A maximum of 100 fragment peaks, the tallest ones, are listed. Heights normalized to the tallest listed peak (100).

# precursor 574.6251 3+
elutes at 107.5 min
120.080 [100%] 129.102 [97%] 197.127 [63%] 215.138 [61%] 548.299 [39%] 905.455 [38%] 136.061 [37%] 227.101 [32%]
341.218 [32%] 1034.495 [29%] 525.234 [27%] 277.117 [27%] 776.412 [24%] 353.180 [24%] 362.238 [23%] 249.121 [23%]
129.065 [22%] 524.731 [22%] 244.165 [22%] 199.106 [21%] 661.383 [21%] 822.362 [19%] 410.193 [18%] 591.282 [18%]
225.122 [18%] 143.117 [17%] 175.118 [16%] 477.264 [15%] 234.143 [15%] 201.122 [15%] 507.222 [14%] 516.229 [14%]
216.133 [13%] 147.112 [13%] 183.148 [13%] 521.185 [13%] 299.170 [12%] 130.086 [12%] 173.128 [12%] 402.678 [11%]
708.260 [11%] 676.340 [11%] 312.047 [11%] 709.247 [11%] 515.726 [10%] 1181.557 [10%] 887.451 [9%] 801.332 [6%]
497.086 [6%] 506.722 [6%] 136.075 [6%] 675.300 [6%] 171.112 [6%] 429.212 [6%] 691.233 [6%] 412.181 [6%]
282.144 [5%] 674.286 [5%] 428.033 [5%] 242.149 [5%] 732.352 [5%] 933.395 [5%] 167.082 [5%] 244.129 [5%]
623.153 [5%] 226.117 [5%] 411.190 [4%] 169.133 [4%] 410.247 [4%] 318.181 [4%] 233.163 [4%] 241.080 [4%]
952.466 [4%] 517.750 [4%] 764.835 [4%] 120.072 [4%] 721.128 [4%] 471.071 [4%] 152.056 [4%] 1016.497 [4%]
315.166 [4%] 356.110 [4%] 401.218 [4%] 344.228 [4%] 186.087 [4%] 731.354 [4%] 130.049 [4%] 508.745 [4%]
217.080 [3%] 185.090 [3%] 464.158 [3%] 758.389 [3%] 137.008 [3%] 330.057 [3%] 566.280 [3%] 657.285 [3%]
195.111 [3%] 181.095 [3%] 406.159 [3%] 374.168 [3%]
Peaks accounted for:
| m/z | ion |
|---|---|
| 120.080 | imm(F) |
| 129.102 | y1-H2O |
| 130.086 | y1-NH3 |
| 147.112 | y1 |
| 215.138 | a2 |
| 216.133 | y2-H2O |
| 225.122 | b2-H2O |
| 234.143 | y2 |
| 299.170 | int IQG |
| 315.166 | int ADK |
| 318.181 | int GLF |
| 344.228 | y3-H2O |
| 353.180 | b3-H2O |
| 362.238 | y3 |
| 406.159 | int FEE |
| 411.190 | b4-NH3 |
| 477.264 | y4 |
| 508.745 | y9-H2O^2 |
| 517.750 | y9^2 |
| 521.185 | int FEED |
| 548.299 | y5 |
| 591.282 | y10^2 |
| 661.383 | y6 |
| 676.340 | y12^2 |
| 731.354 | y13-H2O^2 |
| 776.412 | y7 |
| 887.451 | y8-H2O |
| 905.455 | y8 |
| 1034.495 | y9 |
| 1181.557 | y10 |
What it could be: {"EIQGLFEEDIADKSK": "99%"}
Modifications: none | Precursor mass error: +0.9 ppm | Explained intensity: 47% | From protein: Microtubule-associated protein 2 (Map2, P15146) | Position in protein: 532-546

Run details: The study's record names Macaca mulatta and Rattus norvegicus. Protease: trypsin. Tandem mass spectra were obtained on Q Exactive.